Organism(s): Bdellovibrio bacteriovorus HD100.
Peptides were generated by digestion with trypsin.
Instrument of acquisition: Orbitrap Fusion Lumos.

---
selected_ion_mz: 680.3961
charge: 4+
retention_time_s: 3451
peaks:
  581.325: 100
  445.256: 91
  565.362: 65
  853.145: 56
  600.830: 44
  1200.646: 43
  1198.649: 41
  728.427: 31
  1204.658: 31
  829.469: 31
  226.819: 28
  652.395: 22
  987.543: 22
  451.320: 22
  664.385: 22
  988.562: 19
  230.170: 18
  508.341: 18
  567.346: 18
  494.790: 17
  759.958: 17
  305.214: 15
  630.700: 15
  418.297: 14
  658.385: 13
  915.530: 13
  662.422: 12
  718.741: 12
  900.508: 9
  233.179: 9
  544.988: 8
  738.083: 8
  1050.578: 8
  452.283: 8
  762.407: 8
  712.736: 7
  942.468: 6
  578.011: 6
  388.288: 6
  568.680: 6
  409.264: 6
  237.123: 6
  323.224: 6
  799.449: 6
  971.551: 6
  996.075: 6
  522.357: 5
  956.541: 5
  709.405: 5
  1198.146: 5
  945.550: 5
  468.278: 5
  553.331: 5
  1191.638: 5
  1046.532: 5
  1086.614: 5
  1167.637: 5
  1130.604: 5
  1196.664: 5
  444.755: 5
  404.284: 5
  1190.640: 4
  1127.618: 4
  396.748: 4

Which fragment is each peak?
intact tag	305.214
b3(2+)	323.224
b1	418.297
b5(2+)	445.256
y1	451.320
b6(2+)	494.790
y2	508.341
b9(3+)	544.988
y3	565.362
b10(3+)	578.011
b8(2+)	600.830
b12(3+)	630.700
b13(3+)	664.385
b14(3+)	718.741
y4	728.427
y9(2+)	759.958
y5	829.469
y6	900.508
y12(2+)	915.530
b12(2+)	945.550
b6-NH3	971.551
y7	987.543
b6	988.562
b13(2+)	996.075
y8	1086.614
b8	1200.646

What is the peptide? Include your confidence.
#1 (+304.21)-LAREDVPDK(+304.21)VSATYGGK(+304.21) (99%)